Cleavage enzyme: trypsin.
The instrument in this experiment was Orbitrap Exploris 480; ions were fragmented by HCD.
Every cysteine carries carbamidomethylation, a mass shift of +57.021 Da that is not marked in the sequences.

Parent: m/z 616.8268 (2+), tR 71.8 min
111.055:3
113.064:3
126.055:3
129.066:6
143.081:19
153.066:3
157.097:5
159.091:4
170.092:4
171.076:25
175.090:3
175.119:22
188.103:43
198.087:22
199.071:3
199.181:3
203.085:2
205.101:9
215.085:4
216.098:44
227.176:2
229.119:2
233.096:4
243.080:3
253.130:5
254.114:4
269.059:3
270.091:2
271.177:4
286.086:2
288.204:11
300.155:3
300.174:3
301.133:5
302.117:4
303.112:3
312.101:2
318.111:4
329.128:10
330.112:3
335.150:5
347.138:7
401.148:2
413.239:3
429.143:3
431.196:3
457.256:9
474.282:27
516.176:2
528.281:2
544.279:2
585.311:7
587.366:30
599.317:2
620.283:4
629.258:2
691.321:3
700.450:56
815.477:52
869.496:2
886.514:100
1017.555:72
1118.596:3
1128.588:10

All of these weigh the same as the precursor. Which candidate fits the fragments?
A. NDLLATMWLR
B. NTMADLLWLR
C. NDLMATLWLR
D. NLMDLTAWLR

B; NTMADLLWLR. Matching the b and y ions to the spectrum gives 4 for A, 11 for B, 5 for C and 4 for D.

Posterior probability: 0.99
Fragment assignments: y1 175.12 | y2 288.20 | y3 474.28 | y4 587.37 | y5 700.45 | y6 815.48 | y7 886.51 | y8 1017.56 | y9 1118.60 | b2 216.10 | b3 347.14 | y2-NH3 271.18 | y3-NH3 457.26 | b2-H2O 198.09 | b2-NH3 199.07 | b3-H2O 329.13 | b3-NH3 330.11 | b4-NH3 401.15 | b5-NH3 516.18 | b6-NH3 629.26 | a2 188.10 | internal-MA-CO 175.09 | internal-LL-CO 199.18 | internal-MA 203.09 | internal-TM-CO 205.10 | internal-TM-H2O 215.09 | internal-LL 227.18 | internal-DL 229.12 | internal-TM 233.10 | internal-ADL 300.16 | internal-MAD 318.11 | internal-ADLL 413.24 | internal-MADL 431.20 | internal-DLLW 528.28 | immonium W 159.09